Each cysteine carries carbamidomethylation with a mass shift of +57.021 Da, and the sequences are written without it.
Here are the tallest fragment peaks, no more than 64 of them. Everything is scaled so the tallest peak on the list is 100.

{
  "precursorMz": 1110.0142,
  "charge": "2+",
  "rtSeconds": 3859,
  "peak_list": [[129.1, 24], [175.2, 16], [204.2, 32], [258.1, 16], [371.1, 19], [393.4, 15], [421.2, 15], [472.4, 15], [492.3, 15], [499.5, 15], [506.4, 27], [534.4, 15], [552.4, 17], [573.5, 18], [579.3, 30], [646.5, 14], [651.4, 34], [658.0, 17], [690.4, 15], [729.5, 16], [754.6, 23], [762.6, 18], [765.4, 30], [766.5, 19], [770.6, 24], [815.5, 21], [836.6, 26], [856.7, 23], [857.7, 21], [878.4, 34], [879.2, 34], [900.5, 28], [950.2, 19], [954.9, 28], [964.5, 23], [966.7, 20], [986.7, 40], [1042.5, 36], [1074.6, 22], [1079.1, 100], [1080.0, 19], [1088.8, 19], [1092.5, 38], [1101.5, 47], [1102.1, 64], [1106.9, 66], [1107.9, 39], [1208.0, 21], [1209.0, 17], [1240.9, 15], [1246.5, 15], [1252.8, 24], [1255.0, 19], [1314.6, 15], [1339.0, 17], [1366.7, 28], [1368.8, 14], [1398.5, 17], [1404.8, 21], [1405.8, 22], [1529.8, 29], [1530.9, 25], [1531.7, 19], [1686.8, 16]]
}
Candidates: {"YTGVLGVYNCQGAAWSSTER": 0.99}
Modifications: only the fixed ones; Formula: C96H143N27O32S; Calculated monoisotopic mass: 2218.0113 Da; Precursor mass error: +1.1 ppm; Bond coverage: 12 of 19
Marked peaks:
m/z 175.2: y(1)
m/z 492.3: y(4)
m/z 579.3: y(5)
m/z 765.4: y(6)
m/z 836.6: y(7)
m/z 964.5: y(9)
m/z 1092.5: y(10)
m/z 1252.8: y(11)
m/z 1366.7: y(12)
m/z 1529.8: y(13)
m/z 421.2: b(4)
m/z 534.4: b(5)
m/z 690.4: b(7)
m/z 1074.6: y(10)-18
m/z 573.5: b(6)-18
m/z 393.4: a(4)
m/z 506.4: a(5)
m/z 1101.5: precursor-18^2+
m/z 766.5: y(6) isotope
m/z 1530.9: y(13) isotope

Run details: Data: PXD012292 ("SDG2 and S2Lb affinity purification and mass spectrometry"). Sample: Arabidopsis thaliana. Sample details: material: seedlings; time: 10 days old. Protease used: trypsin. The data come from Orbitrap Fusion. Fragments were measured at unit resolution, so match them within 0.5 m/z.